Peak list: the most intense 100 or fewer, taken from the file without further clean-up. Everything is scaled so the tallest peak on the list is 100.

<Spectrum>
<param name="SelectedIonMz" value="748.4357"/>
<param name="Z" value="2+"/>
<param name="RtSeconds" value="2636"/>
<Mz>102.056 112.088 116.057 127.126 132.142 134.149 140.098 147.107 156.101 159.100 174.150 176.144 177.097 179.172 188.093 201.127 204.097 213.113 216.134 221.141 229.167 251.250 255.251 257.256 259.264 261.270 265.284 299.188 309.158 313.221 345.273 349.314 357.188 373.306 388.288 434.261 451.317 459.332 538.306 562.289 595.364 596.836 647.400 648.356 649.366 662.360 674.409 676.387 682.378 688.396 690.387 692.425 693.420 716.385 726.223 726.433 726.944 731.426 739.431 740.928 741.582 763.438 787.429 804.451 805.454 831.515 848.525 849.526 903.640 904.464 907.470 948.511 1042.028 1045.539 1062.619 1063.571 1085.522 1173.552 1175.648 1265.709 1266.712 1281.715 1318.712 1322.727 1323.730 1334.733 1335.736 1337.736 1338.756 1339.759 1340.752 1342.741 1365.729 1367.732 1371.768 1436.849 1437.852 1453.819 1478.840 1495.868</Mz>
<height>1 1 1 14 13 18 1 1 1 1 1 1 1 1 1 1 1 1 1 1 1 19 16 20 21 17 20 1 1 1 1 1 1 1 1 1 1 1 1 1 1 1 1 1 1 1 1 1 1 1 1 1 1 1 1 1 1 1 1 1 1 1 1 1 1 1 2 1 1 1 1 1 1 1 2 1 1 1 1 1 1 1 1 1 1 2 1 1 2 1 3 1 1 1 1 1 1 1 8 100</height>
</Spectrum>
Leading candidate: [TMTpro]-EVDRPGSK[TMTpro] - 90%
Mods: a TMTpro tag on the N-terminus and a TMTpro tag on K8; Molecular formula: C52[13C]14H112N14[15N]4O20; Precursor mass error: -5.5 ppm; Backbone bonds with an ion: 5 of 7; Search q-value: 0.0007; From protein: Large ribosomal subunit protein uL3 (Rpl3, A0A8C2MUL9); Taxon: Cricetulus griseus; Neutral mass: 1494.857 Da
Ion assignments: 102.056 [imm E]; 112.088 [imm R-17]; 127.126 [reporter]; 132.142 [reporter]; 134.149 [reporter]; 434.261 [b1]; 451.317 [y1]; 595.364 [y3]; 648.356 [b3]; 674.409 [y4-18]; 692.425 [y4]; 739.431 [precursor-18^2]; 787.429 [b4-17]; 804.451 [b4]; 805.454 [b4 iso1]; 831.515 [y5-17]; 848.525 [y5]; 849.526 [y5 iso1]; 1045.539 [b7]; 1062.619 [y7]; 1495.868 [precursor]

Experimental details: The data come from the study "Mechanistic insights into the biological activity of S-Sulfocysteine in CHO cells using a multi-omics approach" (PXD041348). Organism(s): Cricetulus griseus. Sample conditions: run type: fraction series; strain: CHO-K1 GS; material: cells; extract: tryptic peptides, high pH reversed-phase fraction; fraction: fraction 2. The digesting enzyme was trypsin. What were the spectra measured on? timsTOF Pro.